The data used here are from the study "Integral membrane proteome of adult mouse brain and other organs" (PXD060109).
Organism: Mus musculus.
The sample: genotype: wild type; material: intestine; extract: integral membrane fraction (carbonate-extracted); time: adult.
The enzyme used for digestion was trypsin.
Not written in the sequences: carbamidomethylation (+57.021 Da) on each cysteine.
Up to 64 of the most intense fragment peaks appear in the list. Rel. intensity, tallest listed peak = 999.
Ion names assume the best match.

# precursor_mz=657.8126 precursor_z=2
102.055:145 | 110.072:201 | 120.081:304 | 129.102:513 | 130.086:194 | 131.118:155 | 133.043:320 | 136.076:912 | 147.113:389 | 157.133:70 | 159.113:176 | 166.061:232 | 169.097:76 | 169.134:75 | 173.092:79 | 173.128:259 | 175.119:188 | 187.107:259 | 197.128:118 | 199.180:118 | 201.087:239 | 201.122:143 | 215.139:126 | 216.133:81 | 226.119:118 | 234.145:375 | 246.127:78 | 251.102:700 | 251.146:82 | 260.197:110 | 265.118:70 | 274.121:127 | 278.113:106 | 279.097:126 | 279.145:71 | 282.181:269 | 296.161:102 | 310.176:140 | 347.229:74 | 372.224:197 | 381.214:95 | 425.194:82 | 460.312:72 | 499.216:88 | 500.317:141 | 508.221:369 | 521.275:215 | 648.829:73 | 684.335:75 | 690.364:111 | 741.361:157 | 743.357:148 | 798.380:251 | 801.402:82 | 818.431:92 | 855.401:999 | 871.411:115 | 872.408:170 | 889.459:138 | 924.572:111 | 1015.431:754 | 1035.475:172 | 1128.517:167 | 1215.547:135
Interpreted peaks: 129.102 y1-18 | 130.086 y1-17 | 133.043 immonium C(cam) | 136.076 immonium Y | 147.113 y1 | 159.113 a2 | 169.097 b2-18 | 173.128 int. SL-28 | 187.107 b2 | 201.122 int. SL | 216.133 y2-18 | 234.145 y2 | 246.127 int. LC-28 | 274.121 int. LC | 282.181 b3-18 | 347.229 y3 | 499.216 y9-18^2+ | 508.221 y9^2+ | 741.361 y6 | 798.380 y7 | 855.401 y8 | 1015.431 y9 | 1128.517 y10 | 1215.547 y11
Sequence: VSLCGGAYCISK, probability 99%
Calculated monoisotopic mass: 1313.6108 Da | Intensity explained: 55% | Bonds covered: 9 of 11 | Residues the ladder does not order: A7-C9